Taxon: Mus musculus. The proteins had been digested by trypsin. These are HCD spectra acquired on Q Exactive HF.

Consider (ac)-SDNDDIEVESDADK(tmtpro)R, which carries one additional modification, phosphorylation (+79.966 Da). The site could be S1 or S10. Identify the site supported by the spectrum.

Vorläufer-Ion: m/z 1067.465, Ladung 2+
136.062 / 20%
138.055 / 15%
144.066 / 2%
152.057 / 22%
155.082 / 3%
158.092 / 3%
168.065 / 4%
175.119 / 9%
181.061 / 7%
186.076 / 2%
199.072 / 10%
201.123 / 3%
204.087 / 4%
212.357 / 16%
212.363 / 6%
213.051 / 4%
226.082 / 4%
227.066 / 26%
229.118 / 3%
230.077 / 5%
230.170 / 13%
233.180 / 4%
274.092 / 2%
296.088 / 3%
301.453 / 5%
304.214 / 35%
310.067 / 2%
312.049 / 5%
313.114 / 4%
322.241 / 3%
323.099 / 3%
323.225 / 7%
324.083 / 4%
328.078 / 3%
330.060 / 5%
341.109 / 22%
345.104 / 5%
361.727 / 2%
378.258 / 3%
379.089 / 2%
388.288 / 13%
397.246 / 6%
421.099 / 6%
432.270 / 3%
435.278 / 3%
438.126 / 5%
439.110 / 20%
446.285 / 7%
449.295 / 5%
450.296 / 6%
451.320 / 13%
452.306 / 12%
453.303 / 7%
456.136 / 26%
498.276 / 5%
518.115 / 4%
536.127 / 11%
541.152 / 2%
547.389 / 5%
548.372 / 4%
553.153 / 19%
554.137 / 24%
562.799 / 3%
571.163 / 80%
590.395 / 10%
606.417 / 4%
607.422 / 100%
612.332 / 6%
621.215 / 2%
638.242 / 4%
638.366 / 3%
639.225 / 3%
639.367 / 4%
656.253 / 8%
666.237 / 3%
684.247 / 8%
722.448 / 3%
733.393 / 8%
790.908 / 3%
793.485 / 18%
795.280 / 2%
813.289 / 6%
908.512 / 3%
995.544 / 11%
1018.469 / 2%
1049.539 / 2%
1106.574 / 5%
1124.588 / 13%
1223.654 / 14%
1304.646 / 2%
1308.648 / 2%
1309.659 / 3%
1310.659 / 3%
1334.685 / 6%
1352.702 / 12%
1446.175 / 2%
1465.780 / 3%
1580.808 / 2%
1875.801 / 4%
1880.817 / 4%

Judged by y7+ at 1124.588, y8+ at 1223.654 and y9+ at 1352.702, the fit is to S1 and not to S10. Assigned site S1: (ac)-S(ph)DNDDIEVESDADK(tmtpro)R.

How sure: confident, 99%
Peak labels:
158.092,y1-NH3+
175.119,y1+
201.123,int(DI-CO)
227.066,b2-H3PO4+
229.118,int(DI)
230.077,int(DN)
341.109,b3-H3PO4+
345.104,int(DND)
456.136,b4-H3PO4+
562.799,y7++
571.163,b5-H3PO4+
590.395,y2-NH3+
607.422,y2+
612.332,y8++
684.247,b6-H3PO4+
722.448,y3+
733.393,y10++
790.908,y11++
793.485,y4+
813.289,b7-H3PO4+
908.512,y5+
995.544,y6+
1018.469,precursor-H3PO4++
1106.574,y7-H2O+
1124.588,y7+
1223.654,y8+
1334.685,y9-H2O+
1352.702,y9+
1465.780,y10+
1580.808,y11+